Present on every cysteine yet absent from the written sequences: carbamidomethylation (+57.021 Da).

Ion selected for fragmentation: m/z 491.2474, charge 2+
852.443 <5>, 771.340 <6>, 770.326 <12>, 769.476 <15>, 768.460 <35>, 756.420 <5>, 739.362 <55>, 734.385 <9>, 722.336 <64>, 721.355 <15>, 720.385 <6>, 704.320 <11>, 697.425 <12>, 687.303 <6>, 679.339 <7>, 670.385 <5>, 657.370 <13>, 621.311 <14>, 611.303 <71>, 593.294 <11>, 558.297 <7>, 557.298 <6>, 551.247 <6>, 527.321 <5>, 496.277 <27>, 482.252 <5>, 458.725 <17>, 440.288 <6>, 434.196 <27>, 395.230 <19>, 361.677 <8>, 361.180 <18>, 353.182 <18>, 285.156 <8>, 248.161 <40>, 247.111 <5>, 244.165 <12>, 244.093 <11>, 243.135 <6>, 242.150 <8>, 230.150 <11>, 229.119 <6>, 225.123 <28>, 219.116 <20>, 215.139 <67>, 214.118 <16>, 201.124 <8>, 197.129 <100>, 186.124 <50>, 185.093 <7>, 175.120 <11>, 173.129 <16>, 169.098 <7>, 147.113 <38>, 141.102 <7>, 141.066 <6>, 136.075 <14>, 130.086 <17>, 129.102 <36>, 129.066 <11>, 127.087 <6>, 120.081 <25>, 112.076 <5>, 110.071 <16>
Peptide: ELQDTFTK (confidence 0.99)
Modifications: none
Monoisotopic mass: 980.4815 Da
Explained intensity: 51%
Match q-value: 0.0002
From protein: Serpin domain-containing protein (serpinf2b, A0A8D3CF27)
Order taken from the database: none
Peak labels:
ion	m/z
F immonium	120.08
y1-H2O	129.10
y1-NH3	130.09
y1	147.11
a2	215.14
b2-H2O	225.12
y2-H2O	230.15
LQ internal	242.15
b2	243.14
QD internal	244.09
y2	248.16
b3-H2O	353.18
y6-H2O^2	361.18
y3	395.23
y4	496.28
y5-H2O	593.29
y5	611.30
y6-H2O	721.36
y6-NH3	722.34
y6	739.36
y7	852.44
Looks chimeric with: NVAAVSPVPK/2 at m/z 491.29, with b2 214.12, y2 244.17, b3 285.16, y4 440.29, y5 527.32, y7 697.43, y8 768.46

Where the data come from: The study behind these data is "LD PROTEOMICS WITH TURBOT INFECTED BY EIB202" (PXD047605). Species sampled: Scophthalmus maximus. Sample details: material: liver lipid droplets; time: 48 hours post-injection; treatment: PBS injection (control). Digestion enzyme: trypsin. Tandem mass spectra were obtained on Q Exactive HF by means of HCD fragmentation.